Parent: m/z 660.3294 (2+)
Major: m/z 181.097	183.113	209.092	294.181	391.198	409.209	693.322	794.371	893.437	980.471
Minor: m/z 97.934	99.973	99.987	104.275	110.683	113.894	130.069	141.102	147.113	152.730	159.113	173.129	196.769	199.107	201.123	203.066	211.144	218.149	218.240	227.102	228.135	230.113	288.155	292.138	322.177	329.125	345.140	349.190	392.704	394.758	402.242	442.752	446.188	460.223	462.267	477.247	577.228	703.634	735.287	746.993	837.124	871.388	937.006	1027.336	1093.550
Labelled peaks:
ion	m/z
y1	147.11
y2	218.15
y3	349.19
y4	477.25
y6	693.32
y7	794.37
y8	893.44
y9	980.47
y10	1093.55
b2	227.10
y2-NH3	201.12
y4-NH3	460.22
b2-H2O	209.09
b3-H2O	322.18
b4-H2O	409.21
a2	199.11
int PI	211.14
int SVT	288.16
int SEQ	345.14
int TSEQ	446.19
Proposed peptides:
- EPISVTSEQMAK: confident, 99%
Calculated mass: 1318.6439 Da | Precursor error: +0.3 ppm | Matched intensity: 52% | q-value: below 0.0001 | Observed mass: 1318.644 Da | Order taken from the database: E1-P2, S7-E8

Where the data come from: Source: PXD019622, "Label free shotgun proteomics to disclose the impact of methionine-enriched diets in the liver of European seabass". Sample from Dicentrarchus labrax. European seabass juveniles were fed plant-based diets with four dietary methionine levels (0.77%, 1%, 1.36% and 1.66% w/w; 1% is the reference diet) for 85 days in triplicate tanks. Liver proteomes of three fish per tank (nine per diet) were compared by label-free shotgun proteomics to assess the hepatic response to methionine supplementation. Experimental condition: material: liver; time: 85 days of feeding. Enzyme: trypsin. The peptides were measured on Q Exactive.